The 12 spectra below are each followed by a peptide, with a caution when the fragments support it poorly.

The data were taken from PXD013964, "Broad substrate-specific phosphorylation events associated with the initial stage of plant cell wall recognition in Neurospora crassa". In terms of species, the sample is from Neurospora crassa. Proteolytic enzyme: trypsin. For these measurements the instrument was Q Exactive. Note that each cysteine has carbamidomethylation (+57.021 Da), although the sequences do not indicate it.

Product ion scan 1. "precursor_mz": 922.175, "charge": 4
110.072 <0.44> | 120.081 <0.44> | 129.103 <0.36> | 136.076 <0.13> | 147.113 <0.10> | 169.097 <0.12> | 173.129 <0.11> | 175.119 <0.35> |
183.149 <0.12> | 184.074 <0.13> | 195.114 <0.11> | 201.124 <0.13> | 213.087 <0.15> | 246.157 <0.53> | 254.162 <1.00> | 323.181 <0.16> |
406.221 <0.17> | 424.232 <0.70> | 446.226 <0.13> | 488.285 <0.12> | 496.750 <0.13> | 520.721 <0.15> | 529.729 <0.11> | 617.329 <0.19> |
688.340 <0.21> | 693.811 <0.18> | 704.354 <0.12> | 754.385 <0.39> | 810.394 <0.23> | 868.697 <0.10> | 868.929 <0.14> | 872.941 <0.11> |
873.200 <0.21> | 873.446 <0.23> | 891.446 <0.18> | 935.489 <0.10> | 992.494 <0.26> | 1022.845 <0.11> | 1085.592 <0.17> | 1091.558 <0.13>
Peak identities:
m/z 175.119: y1
m/z 246.157: y2
m/z 488.285: y4
m/z 617.329: y5
m/z 754.385: y6
m/z 891.446: y7
m/z 446.226: y7^2
m/z 992.494: y8
m/z 496.750: y8^2
m/z 1091.558: y9
m/z 704.354: y13^2
m/z 810.394: y15^2
m/z 254.162: b2
m/z 323.181: b3-H3PO4
m/z 424.232: b4-H3PO4
m/z 173.129: TV-CO internal
m/z 201.124: TV internal
m/z 213.087: PD internal
m/z 110.072: Imm-H
Sequence: RPS(ph)TPGGRPIPMTVVEET(ph)PDSTGAVTHHEIEAR selected as M+1
Posterior probability: 40%
Competing matches: RPST(ph)PGGRPIPMTVVEET(ph)PDSTGAVTHHEIEAR selected as M+1 - 25%; RPS(ph)TPGGRPIPMT(ph)VVEETPDSTGAVTHHEIEAR selected as M+1 - 15%; RPST(ph)PGGRPIPMT(ph)VVEETPDSTGAVTHHEIEAR selected as M+1 - 10%; something unlisted - 10%
The peaks do not settle the modification site.
Measured neutral mass: 3684.671 Da (M+1 peak)

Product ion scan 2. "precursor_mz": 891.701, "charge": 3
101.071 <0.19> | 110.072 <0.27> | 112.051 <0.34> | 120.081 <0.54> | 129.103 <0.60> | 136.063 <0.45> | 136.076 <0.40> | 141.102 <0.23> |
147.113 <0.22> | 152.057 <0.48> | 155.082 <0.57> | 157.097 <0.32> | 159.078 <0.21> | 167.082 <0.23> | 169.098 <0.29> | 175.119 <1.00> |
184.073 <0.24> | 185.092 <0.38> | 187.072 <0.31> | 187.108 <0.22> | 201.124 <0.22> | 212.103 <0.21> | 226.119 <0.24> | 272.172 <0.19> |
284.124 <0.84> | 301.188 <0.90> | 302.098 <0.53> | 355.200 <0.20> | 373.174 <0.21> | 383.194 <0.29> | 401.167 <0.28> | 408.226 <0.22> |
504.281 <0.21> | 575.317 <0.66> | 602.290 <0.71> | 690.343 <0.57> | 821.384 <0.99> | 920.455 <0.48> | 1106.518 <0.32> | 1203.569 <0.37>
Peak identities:
m/z 175.119: y1
m/z 504.281: y4
m/z 575.317: y5
m/z 690.343: y6
m/z 821.384: y7
m/z 920.455: y8
m/z 1106.518: y10
m/z 1203.569: y11
m/z 602.290: y11^2
m/z 187.072: b2
m/z 302.098: b3
m/z 401.167: b4
m/z 159.078: a2
m/z 373.174: a4
m/z 155.082: PG internal
m/z 157.097: SP-CO internal
m/z 167.082: SP-H2O internal
m/z 185.092: SP internal
m/z 201.124: SL internal
m/z 284.124: PGE internal
m/z 383.194: PGEV internal
Sequence: GEDVVDS(ph)DGEGEP(ox)SPGEVMDASLER selected as M+1
Posterior probability: 85%
Competing matches: something unlisted - 15%
Measured neutral mass: 2672.081 Da (M+1 peak)

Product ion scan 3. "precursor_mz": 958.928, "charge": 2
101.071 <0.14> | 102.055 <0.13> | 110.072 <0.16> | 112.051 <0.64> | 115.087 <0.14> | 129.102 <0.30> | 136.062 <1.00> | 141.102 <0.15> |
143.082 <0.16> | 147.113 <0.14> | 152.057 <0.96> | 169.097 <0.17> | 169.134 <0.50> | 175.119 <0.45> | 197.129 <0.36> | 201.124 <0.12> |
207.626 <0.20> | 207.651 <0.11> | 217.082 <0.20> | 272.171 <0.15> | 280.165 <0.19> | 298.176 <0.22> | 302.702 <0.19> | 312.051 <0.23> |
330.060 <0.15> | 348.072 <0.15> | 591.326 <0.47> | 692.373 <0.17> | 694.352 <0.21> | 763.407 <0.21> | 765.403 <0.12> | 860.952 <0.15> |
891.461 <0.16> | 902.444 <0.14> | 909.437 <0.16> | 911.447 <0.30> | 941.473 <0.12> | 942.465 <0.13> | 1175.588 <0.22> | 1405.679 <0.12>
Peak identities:
m/z 175.119: y1
m/z 591.326: y5
m/z 692.373: y6
m/z 763.407: y7
m/z 891.461: y9
m/z 217.082: b2
m/z 1175.588: y12-H3PO4
m/z 1405.679: y14-H3PO4
m/z 909.437: p-H3PO4^2
m/z 280.165: PVT-H2O internal
m/z 298.176: PVT internal
m/z 101.071: Imm-Q
m/z 102.055: Imm-E
Sequence: SEPVTES(ph)QSGAATPTFAR selected as M+1
Posterior probability: 55%
Competing matches: SEPVTESQS(ph)GAATPTFAR selected as M+1 - 35%
The peaks do not settle the modification site.
Measured neutral mass: 1915.841 Da (M+1 peak)

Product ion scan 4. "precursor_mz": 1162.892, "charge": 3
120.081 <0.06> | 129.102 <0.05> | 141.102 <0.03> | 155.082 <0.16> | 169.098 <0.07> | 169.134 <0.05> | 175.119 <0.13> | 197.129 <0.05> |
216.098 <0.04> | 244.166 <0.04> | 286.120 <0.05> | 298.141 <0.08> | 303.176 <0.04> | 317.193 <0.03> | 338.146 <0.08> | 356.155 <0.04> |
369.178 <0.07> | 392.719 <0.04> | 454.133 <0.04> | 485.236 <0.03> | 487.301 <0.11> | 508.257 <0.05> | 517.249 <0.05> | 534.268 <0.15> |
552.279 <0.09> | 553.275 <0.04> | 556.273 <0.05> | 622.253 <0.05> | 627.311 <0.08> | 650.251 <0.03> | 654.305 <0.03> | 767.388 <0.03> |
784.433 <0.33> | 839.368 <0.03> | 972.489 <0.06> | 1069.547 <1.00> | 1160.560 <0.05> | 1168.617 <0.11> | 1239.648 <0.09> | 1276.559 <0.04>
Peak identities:
m/z 175.119: y1
m/z 303.176: y2
m/z 487.301: y4
m/z 784.433: y7
m/z 392.719: y7^2
m/z 972.489: y9
m/z 1069.547: y10
m/z 1168.617: y11
m/z 1239.648: y12
m/z 454.133: b4
m/z 650.251: b6
m/z 1276.559: b14
m/z 356.155: b4-H3PO4
m/z 552.279: b6-H3PO4
m/z 141.102: AP-CO internal
m/z 155.082: PG internal
m/z 169.098: AP internal
m/z 169.134: PV-CO internal
m/z 197.129: PV internal
m/z 216.098: NT internal
m/z 286.120: PGM internal
m/z 298.141: PAE internal
m/z 369.178: PAEA internal
m/z 485.236: PTSGAA internal
Sequence: NGTT(ph)PVPTSGAAAAPNGTGAGSNTLAVPGMPAEAIQR selected as M+2
Posterior probability: 60%
Competing matches: NGT(ph)TPVPTSGAAAAPNGTGAGSNTLAVPGMPAEAIQR selected as M+2 - 20%; NGTT(ph)PVPTSGAAAAPN(deam)GTGAGSNTLAVPGMPAEAIQR selected as M+1 - 10%; something unlisted - 10%
Measured neutral mass: 3485.654 Da (M+2 peak)

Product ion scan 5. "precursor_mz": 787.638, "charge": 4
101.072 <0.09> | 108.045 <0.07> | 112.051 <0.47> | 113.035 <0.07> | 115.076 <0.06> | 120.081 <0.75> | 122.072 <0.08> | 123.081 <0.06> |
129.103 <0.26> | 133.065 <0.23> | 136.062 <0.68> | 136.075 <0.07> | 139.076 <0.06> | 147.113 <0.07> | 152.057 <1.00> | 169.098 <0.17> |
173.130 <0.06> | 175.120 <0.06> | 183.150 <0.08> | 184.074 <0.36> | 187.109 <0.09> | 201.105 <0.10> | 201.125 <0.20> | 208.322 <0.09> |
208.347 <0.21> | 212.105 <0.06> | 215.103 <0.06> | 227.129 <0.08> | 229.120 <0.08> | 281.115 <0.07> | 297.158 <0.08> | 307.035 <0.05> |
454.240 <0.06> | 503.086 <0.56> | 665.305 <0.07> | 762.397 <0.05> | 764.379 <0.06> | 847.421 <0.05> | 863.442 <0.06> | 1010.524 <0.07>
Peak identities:
m/z 147.113: y1
m/z 762.397: y7
m/z 863.442: y8
m/z 1010.524: y9
m/z 665.305: b5
m/z 764.379: b6
m/z 129.103: y1-H2O
m/z 454.240: b4-H3PO4
m/z 847.421: b7-H2O
m/z 101.072: Imm-Q
m/z 120.081: Imm-F
Sequence: RLS(ph)DLVTQPAQAFNAASDAVFTTADQSLK selected as M+2
Posterior probability: 85%
Competing matches: something unlisted - 15%
Measured neutral mass: 3146.523 Da (M+2 peak)

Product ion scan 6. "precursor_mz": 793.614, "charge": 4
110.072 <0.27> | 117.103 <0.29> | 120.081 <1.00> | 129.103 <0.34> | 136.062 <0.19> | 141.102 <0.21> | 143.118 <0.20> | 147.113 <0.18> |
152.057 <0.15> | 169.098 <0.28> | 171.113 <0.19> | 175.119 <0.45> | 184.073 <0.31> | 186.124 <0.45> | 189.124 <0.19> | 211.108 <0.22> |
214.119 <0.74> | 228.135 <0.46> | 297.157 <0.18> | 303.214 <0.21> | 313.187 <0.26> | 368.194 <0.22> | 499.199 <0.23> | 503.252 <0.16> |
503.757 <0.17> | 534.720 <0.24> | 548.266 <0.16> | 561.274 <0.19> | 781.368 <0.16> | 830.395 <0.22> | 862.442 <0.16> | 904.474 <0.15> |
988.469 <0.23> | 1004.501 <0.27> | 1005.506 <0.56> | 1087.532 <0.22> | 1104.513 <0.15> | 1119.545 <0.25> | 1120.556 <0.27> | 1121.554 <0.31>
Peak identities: none
Sequence: none found
Measured neutral mass: 3170.427 Da

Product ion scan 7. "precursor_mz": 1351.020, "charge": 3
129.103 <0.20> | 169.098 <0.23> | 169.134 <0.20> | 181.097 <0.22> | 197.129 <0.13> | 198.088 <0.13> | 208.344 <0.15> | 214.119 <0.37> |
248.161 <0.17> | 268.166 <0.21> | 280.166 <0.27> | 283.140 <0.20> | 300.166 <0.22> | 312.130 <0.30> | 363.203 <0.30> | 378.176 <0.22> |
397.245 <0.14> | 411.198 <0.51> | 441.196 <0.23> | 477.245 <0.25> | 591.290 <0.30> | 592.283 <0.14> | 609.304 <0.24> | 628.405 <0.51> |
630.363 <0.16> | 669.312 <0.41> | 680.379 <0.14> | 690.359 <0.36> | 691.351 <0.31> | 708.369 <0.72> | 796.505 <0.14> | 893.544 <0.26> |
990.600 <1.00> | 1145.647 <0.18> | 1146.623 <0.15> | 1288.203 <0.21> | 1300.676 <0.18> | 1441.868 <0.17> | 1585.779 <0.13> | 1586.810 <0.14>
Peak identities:
m/z 248.161: y2
m/z 628.405: y6
m/z 893.544: y9
m/z 990.600: y10
m/z 1441.868: y15
m/z 1145.647: y23^2
m/z 1288.203: y26^2
m/z 214.119: b2
m/z 129.103: y1-H2O
m/z 283.140: b3-H3PO4
m/z 411.198: b4-H3PO4
m/z 609.304: b6-H3PO4
m/z 708.369: b7-H3PO4
m/z 169.098: AP internal
m/z 169.134: VP-CO internal
m/z 197.129: VP internal
m/z 268.166: PAV internal
m/z 363.203: APPP internal
m/z 397.245: TVPV internal
m/z 441.196: PVED internal
m/z 669.312: PVEDLD internal
Sequence: VNS(ph)QPTVPVEDLDPSTPGPEPFSHPLVAAPPPAPAVITK selected as M+2
Posterior probability: 70%
Competing matches: VNSQPT(ph)VPVEDLDPSTPGPEPFSHPLVAAPPPAPAVITK selected as M+2 - 10%; something unlisted - 20%
The peaks do not settle the modification site.
Measured neutral mass: 4050.038 Da (M+2 peak)

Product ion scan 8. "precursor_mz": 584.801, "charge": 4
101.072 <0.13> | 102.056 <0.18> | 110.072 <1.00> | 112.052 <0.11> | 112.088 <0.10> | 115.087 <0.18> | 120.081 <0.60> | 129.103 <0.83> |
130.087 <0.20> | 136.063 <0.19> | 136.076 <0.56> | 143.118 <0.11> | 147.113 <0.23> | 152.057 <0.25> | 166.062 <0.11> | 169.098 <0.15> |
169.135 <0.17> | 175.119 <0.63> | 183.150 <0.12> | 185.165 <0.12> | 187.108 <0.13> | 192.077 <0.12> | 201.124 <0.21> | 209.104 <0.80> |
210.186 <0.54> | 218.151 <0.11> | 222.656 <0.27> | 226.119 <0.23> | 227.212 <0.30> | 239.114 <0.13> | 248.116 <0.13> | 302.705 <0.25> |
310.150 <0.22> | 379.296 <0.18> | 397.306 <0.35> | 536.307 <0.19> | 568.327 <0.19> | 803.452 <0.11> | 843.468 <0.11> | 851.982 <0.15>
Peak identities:
m/z 175.119: y1
m/z 222.656: y3^2
m/z 209.104: b2
m/z 310.150: b3
m/z 803.452: y14-H3PO4^2
m/z 851.982: y15-H3PO4^2
m/z 101.072: Imm-Q
m/z 110.072: Imm-H
m/z 112.088: Imm-R-NH3
m/z 120.081: Imm-F
Sequence: AHTPQPPFVARPPS(ph)VNDIRR selected as M+1
Posterior probability: 90%
Competing matches: -
Measured neutral mass: 2335.175 Da (M+1 peak)

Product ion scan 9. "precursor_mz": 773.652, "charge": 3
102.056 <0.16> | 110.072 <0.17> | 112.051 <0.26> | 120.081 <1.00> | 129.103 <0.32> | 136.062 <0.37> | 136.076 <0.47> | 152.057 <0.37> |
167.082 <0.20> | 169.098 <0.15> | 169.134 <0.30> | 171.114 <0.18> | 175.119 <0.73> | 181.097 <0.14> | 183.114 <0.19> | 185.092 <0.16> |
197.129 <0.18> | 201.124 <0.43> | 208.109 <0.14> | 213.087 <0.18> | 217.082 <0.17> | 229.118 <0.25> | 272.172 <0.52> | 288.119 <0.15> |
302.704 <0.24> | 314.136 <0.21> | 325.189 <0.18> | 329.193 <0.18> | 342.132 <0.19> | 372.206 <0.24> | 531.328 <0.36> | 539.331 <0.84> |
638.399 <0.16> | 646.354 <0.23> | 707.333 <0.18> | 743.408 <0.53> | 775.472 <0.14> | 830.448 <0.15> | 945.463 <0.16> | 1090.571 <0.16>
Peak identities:
m/z 175.119: y1
m/z 531.328: y5
m/z 646.354: y6
m/z 743.408: y7
m/z 372.206: y7^2
m/z 830.448: y8
m/z 945.463: y9
m/z 229.118: b2
m/z 102.056: a1
m/z 201.124: a2
m/z 288.119: DAT internal
m/z 120.081: Imm-F
Sequence: EVIADS(ph)EDDGFDDSPDATLAR selected as M+1
Posterior probability: 85%
Competing matches: something unlisted - 15%
Measured neutral mass: 2317.934 Da (M+1 peak)

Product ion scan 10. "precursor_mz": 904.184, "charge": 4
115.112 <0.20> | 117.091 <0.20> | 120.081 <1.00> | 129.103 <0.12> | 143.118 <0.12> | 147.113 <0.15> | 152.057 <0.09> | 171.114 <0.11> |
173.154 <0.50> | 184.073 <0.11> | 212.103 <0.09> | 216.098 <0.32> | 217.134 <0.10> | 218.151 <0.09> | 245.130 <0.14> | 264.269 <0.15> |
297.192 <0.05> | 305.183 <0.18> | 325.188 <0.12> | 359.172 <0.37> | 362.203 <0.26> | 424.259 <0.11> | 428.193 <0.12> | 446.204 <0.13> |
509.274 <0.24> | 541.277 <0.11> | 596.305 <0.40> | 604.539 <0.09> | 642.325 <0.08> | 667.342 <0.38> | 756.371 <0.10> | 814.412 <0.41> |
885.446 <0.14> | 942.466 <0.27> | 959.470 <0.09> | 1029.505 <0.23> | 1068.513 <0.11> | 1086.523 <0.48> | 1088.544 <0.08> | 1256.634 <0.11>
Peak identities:
m/z 147.113: y1
m/z 218.151: y2
m/z 305.183: y3
m/z 362.203: y4
m/z 509.274: y5
m/z 596.305: y6
m/z 667.342: y7
m/z 814.412: y8
m/z 885.446: y9
m/z 942.466: y10
m/z 1029.505: y11
m/z 1086.523: y12
m/z 1256.634: y14
m/z 216.098: b2
m/z 129.103: y1-H2O
m/z 1068.513: y12-H2O
m/z 756.371: b7-H2O
m/z 143.118: GL-CO internal
m/z 171.114: GL internal
m/z 212.103: NP internal
m/z 217.134: PF-CO internal
m/z 245.130: PF internal
m/z 325.188: PGGL internal
m/z 359.172: NPF internal
m/z 424.259: PGGLV internal
m/z 446.204: PFNS internal
m/z 120.081: Imm-F
Sequence: TNPFNSITT(ph)PGGLVSPTAGASSAFGLGSGAFASFGSAK selected as M+2
Posterior probability: 35%
Competing matches: TNPFNSITTPGGLVS(ph)PTAGASSAFGLGSGAFASFGSAK selected as M+2 - 25%; TNPFNS(ph)ITTPGGLVSPTAGASSAFGLGSGAFASFGSAK selected as M+2 - 15%; TNPFNSIT(ph)TPGGLVSPTAGASSAFGLGSGAFASFGSAK selected as M+2 - 5%; something unlisted - 20%
The peaks do not settle the modification site.
Measured neutral mass: 3612.707 Da (M+2 peak)

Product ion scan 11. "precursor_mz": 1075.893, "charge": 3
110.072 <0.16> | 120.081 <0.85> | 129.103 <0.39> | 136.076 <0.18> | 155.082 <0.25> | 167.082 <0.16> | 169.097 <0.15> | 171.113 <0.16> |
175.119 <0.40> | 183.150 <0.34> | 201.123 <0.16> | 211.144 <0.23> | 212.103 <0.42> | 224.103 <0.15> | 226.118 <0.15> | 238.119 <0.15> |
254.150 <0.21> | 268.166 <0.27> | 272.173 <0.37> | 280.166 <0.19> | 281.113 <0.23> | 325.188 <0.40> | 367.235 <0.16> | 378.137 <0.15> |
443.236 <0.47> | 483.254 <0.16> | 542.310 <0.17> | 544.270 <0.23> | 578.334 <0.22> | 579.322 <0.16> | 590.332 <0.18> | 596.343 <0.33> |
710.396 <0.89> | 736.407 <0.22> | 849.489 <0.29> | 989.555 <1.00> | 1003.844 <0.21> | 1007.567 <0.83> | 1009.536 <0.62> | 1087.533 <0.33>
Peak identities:
m/z 175.119: y1
m/z 272.173: y2
m/z 443.236: y4
m/z 542.310: y5
m/z 710.396: y7
m/z 1087.533: y10
m/z 544.270: y10^2
m/z 171.113: b2
m/z 483.254: b5
m/z 596.343: b6
m/z 989.555: y10-H3PO4
m/z 254.150: b3-H2O
m/z 578.334: b6-H2O
m/z 579.322: b6-NH3
m/z 736.407: b8-H2O
m/z 849.489: b9-H2O
m/z 155.082: PG internal
m/z 169.097: PA internal
m/z 183.150: LP-CO internal
m/z 201.123: IS internal
m/z 211.144: LP internal
m/z 212.103: PN internal
m/z 268.166: PGI internal
m/z 325.188: PNI internal
m/z 367.235: PGIV internal
Sequence: VATPNISALPLSPGSPGIVT(ph)AIPLS(ph)PAVGNPR selected as M+2
Posterior probability: 50%
Competing matches: VATPNISALPLS(ph)PGSPGIVTAIPLS(ph)PAVGNPR selected as M+2 - 20%; VATPNISALPLSPGS(ph)PGIVTAIPLS(ph)PAVGNPR selected as M+2 - 15%; VATPNIS(ph)ALPLSPGSPGIVTAIPLS(ph)PAVGNPR selected as M+2 - 5%
The peaks do not settle the modification site.
Measured neutral mass: 3224.657 Da (M+2 peak)

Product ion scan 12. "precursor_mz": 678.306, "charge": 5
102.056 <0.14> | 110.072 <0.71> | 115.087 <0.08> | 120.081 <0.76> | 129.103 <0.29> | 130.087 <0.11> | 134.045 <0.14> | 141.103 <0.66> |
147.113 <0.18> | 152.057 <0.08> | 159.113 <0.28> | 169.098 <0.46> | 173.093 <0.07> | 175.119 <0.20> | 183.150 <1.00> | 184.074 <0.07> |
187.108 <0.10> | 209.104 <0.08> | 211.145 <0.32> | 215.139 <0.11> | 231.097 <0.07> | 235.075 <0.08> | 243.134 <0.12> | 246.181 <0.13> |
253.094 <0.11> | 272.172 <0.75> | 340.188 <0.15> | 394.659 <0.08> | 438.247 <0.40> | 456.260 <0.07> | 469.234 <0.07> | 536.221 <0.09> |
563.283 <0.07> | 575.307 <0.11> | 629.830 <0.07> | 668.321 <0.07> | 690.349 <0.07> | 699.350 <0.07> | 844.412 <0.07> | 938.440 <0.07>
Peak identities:
m/z 175.119: y1
m/z 272.172: y2
m/z 536.221: y4
m/z 394.659: y6^2
m/z 169.098: b2
m/z 438.247: y4-H3PO4
m/z 575.307: y5-H3PO4
m/z 844.412: y15-H3PO4^2
m/z 141.103: a2
m/z 183.150: PI-CO internal
m/z 211.145: PI internal
m/z 215.139: IE-CO internal
m/z 243.134: IE internal
m/z 253.094: DH internal
m/z 340.188: PIE internal
m/z 102.056: Imm-E
m/z 110.072: Imm-H
Sequence: PAPIEEGSNTPGRQS(ph)PGHHIELVDDHPS(ph)PR selected as M+1
Posterior probability: 30%
Competing matches: PAPIEEGSNT(ph)PGRQSPGHHIELVDDHPS(ph)PR selected as M+1 - 20%; PAPIEEGS(ph)NTPGRQSPGHHIELVDDHPS(ph)PR selected as M+1 - 10%; something unlisted - 40%
The peaks do not settle the modification site.
Measured neutral mass: 3386.494 Da (M+1 peak)